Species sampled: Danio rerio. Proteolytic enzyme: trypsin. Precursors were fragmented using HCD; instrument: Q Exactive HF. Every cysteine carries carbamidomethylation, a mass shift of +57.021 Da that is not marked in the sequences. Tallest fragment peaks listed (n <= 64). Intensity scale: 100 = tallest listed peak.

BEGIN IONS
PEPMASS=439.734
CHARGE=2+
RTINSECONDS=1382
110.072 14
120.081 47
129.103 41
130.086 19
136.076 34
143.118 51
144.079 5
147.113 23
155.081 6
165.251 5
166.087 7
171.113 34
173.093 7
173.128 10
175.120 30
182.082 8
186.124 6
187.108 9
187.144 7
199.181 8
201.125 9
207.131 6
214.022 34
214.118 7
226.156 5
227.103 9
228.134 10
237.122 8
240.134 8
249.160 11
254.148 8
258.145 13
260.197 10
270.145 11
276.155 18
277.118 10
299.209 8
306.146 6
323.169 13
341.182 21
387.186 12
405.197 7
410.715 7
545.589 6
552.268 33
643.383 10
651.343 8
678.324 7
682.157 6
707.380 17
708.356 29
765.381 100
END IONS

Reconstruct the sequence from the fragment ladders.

The precursor ion at m/z 439.734 carries charge 2+, so its neutral mass is 877.453 Da.

Reading from the C-terminal end, the y series starts at water plus a proton (19.018):
y1 147.113: +128.095 = K
y2 276.155: +129.042 = E
y3 405.197: +129.042 = E
y4 552.268: +147.071 = F
y5 651.343: +99.075 = V
y6 708.356: +57.013 = G
y7 765.381: +57.025 = G
The whole peptide (MH+) lies 113.08 above the last y ion, matching L/I

b series | from N-terminus | start H+ (1.007):
b2 171.113: +170.106 = possibly A + V, or G + L/I (order not shown)
b3 228.134: +57.021 = G

The peptide that matches is LGGVFEEK, with a calculated mass of 877.455 Da. The mass differences alone cannot distinguish L from I.

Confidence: very high
Annotated peaks:
120.081 → imm. F
129.103 → y_1-18
130.086 → y_1-17
143.118 → a_2
147.113 → y_1
171.113 → b_2
214.118 → internal GGV
228.134 → b_3
258.145 → y_2-18
276.155 → y_2
277.118 → internal FE
387.186 → y_3-18
405.197 → y_3
552.268 → y_4
651.343 → y_5
708.356 → y_6
765.381 → y_7